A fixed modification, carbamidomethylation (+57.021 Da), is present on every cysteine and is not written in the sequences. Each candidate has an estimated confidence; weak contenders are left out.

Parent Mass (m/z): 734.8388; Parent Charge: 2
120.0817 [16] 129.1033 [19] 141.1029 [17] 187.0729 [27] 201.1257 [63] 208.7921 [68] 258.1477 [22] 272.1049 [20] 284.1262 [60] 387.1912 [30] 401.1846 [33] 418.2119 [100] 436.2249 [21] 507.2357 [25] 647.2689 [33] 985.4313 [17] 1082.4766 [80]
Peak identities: -
Proposed peptide: none found
Measured neutral mass: 1467.663 Da

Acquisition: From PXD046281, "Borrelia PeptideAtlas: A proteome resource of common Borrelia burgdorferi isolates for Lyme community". organism=Borreliella burgdorferi. Sample conditions: strain: B31; time: stationary phase; method: Q Exactive.